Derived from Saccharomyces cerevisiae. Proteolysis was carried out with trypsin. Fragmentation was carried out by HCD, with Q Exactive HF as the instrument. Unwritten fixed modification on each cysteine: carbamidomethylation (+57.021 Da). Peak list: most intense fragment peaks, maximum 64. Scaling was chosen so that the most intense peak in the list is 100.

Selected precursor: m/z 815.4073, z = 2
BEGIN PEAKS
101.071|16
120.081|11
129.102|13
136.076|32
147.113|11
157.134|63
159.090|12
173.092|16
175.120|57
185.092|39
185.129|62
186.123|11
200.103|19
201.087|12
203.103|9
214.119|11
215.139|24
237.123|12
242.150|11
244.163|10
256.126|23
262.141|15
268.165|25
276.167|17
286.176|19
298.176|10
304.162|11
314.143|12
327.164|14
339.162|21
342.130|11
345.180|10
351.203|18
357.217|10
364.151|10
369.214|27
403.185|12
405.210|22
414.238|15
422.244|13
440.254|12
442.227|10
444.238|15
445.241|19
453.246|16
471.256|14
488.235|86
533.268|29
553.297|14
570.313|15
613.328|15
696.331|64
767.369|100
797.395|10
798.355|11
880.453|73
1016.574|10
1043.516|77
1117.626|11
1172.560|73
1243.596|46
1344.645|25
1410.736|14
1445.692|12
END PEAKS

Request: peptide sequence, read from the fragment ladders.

The precursor ion (m/z 815.4073, charge 2+) has a neutral mass of 1628.800 Da.

y fragments, read from the C-terminus, starting with one water and one proton (19.018):
y1 175.120: +156.102 = R
y2 304.162: +129.042 = E
y3 405.210: +101.048 = T
y4 533.268: +128.058 = Q
y5 696.331: +163.063 = Y
y6 767.369: +71.038 = A
y7 880.453: +113.084 = L/I
y8 1043.516: +163.063 = Y
y9 1172.560: +129.044 = E
y10 1243.596: +71.036 = A
y11 1344.645: +101.049 = T
y12 1445.692: +101.047 = T
Last y ion to MH+: 184.12 = possibly A + L/I

b-ion ladder, read starting at the N-terminus, from a single proton (1.007):
b2 185.129: +184.122 = possibly A + L/I
b3 286.176: +101.047 = T

These steps get as far as {184.122}TTAEYLAYQTER, leaving the gaps open. Each L may be isoleucine.

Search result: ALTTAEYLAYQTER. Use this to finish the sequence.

184.122 Da is AL, whose residues add up to 184.121.
The whole peptide comes to 1628.805 Da, against 1628.800 measured.

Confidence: 99%
Fragment ions: y6 at 767.37 | y8 at 1043.52 | y7 at 880.45 | y9 at 1172.56 | y5 at 696.33 | a2 at 157.13 | b2 at 185.13 | y1 at 175.12 | y10 at 1243.60 | internal-TT-18 at 185.09 | immonium Y at 136.08 | y4 at 533.27 | b4-18 at 369.21 | y11 at 1344.65 | b3-18 at 268.17 | internal-LT at 215.14 | y3 at 405.21 | b3 at 286.18 | internal-TA at 173.09 | immonium Q at 101.07 | internal-AE at 201.09 | internal-TTAE at 403.19 | b5-18 at 440.25 | y12 at 1445.69 | y2 at 304.16 | internal-AEY at 364.15 | internal-TT at 203.10